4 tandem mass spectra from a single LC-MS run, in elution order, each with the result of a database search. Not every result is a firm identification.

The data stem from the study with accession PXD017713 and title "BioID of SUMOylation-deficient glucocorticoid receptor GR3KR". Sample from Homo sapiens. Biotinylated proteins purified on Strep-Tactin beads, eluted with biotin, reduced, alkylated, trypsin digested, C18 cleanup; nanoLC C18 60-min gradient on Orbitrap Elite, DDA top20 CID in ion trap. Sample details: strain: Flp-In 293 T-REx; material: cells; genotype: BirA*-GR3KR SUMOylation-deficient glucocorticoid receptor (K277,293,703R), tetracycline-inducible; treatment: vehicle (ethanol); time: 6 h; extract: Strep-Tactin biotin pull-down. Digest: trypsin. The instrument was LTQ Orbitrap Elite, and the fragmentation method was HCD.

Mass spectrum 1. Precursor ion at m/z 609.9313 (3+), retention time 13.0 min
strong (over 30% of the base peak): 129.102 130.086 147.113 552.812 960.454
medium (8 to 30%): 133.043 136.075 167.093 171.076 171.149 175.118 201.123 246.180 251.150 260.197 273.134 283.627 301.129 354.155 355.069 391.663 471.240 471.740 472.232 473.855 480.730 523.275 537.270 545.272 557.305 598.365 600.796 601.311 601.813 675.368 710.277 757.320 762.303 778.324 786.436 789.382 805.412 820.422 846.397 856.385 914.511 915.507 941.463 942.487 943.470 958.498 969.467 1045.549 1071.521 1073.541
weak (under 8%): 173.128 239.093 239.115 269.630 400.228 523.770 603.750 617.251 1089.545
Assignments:
* 147.11 = y1
* 246.18 = y2
* 789.38 = y6
* 846.40 = y7
* 943.47 = y8
* 472.23 = y8 2+
* 301.13 = b2
* 617.25 = b10 2+
* 710.28 = b12 2+
* 129.10 = y1-H2O
* 130.09 = y1-NH3
* 354.16 = b3-H2O
* 273.13 = a2
* 133.04 = immonium C(cam)
* 136.08 = immonium Y
What it could be:
1) HYAHTDC(cam)PGH(cam)ADYVK - 0.70
2) none of these - 0.30

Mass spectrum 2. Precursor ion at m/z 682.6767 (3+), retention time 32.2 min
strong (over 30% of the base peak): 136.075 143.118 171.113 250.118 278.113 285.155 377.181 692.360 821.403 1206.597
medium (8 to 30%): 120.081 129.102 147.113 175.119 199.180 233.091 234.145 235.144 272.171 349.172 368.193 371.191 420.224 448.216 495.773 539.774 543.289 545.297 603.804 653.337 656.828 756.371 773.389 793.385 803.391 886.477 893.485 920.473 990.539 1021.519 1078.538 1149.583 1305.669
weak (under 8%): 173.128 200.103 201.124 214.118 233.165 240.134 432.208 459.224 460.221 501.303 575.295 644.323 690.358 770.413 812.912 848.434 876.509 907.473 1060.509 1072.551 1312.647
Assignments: -
What it could be: no confident match

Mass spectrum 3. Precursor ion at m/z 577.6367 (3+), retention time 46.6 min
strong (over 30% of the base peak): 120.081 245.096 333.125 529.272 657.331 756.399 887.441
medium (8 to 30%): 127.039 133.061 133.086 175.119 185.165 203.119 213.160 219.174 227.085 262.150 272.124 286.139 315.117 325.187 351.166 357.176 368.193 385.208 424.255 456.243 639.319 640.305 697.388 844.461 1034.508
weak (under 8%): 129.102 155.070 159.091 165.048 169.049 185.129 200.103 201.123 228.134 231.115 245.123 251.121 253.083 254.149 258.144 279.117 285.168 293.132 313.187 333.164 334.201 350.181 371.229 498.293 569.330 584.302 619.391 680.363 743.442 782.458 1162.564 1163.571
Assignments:
* 175.12 = y1
* 262.15 = y2
* 529.27 = y5
* 657.33 = y6
* 756.40 = y7
* 887.44 = y8
* 1034.51 = y9
* 1162.56 = y10
* 213.16 = b2
* 385.21 = b4
* 498.29 = b5
* 569.33 = b6
* 697.39 = b7
* 844.46 = b8
* 245.12 = y2-NH3
* 639.32 = y6-H2O
* 640.31 = y6-NH3
* 680.36 = b7-NH3
* 185.17 = a2
* 185.13 = LA internal
* 200.10 = AQ internal
* 201.12 = LS internal
* 203.12 = MV-CO internal
* 228.13 = VQ internal
* 231.12 = MV internal
* 251.12 = FM-CO internal
* 258.14 = GLS internal
* 272.12 = VGD internal
* 279.12 = FM internal
* 286.14 = GDL internal
* 313.19 = LAQ internal
* 357.18 = GDLA internal
* 120.08 = immonium F
* 1163.57 = y10 iso1
What it could be:
1) IVGDLAQFMVQN(-nh3)GLSR - 0.65
2) none of these - 0.35

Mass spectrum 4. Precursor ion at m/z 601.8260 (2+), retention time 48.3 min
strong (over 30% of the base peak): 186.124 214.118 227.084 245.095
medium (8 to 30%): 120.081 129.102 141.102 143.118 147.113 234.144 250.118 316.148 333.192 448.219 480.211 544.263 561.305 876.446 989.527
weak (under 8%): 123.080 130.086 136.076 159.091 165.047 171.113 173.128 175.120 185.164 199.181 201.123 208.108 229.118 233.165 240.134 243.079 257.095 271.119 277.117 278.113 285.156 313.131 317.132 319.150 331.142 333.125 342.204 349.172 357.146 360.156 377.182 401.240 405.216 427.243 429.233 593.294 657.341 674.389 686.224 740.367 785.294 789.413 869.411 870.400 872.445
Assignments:
* 147.11 = y1
* 333.19 = y2
* 448.22 = y3
* 561.31 = y4
* 674.39 = y5
* 789.41 = y6
* 876.45 = y7
* 989.53 = y8
* 214.12 = b2
* 129.10 = y1-H2O
* 130.09 = y1-NH3
* 186.12 = a2
* 316.15 = ISD internal
* 342.20 = DIL internal
* 429.23 = ISDI internal
* 159.09 = immonium W
What it could be:
1) (cam)-GVISDILDWK - 0.70
2) none of these - 0.30